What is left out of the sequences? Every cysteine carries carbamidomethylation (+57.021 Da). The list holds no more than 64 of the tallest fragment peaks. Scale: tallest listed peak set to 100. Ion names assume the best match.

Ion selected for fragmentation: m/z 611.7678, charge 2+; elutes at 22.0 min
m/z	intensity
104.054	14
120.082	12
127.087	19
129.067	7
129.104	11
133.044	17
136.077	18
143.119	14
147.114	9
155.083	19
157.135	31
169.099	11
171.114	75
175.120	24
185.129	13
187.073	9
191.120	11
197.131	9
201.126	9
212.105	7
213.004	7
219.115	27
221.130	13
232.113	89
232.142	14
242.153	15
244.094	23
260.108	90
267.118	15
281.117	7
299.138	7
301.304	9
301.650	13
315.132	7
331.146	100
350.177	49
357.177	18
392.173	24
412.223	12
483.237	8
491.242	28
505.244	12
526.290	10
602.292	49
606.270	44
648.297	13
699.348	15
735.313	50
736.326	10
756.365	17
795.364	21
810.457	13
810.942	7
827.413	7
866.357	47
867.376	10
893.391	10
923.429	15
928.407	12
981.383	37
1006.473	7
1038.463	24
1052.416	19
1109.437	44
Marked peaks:
m/z 171.114: b2
m/z 735.313: y6
m/z 866.357: y7
m/z 606.270: y5
m/z 1109.437: y10
m/z 981.383: y8
m/z 491.242: y4
m/z 392.173: y3
m/z 175.120: y1
m/z 244.094: internal GAD
m/z 1052.416: y9
m/z 357.177: b4
m/z 133.044: immonium C(cam)
m/z 242.153: b3
m/z 143.119: a2
m/z 232.142: y2
m/z 104.054: immonium M
Putative peptide: LGADMEDVCGR [99%]
Precursor error: +7.6 ppm
Matched intensity: 36%
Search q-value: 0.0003
Protein: Apolipoprotein E (APOE, P02649)

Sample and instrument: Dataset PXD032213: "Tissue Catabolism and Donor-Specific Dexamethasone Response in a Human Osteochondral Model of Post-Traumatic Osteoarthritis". The material is from Homo sapiens. An ex vivo human osteochondral explant model of post-traumatic osteoarthritis was used to study how injury plus inflammatory cytokines, with or without dexamethasone, affect cartilage and bone catabolism, and to find biomarkers of disease and drug response. Explants from several donors were left untreated, given dexamethasone, injured and exposed to TNF-alpha/IL-6/sIL-6R, or injured plus cytokines plus dexamethasone for 21 days. Pooled culture medium and cartilage tissue were analysed by label-free proteomics. Experimental condition: material: explant culture medium; clinical group: normal (Collins grade 0-1); treatment: mechanical injury + TNF-alpha/IL-6/sIL-6R; dose: 60% strain impact; 25 ng/mL TNF-alpha + 50 ng/mL IL-6 + 250 ng/mL sIL-6R; time: pooled medium days 3-21; medium: low-glucose phenol red-free DMEM. The proteins had been digested by trypsin. Mass spectrometer: Q Exactive HF-X. Fragmentation method: HCD.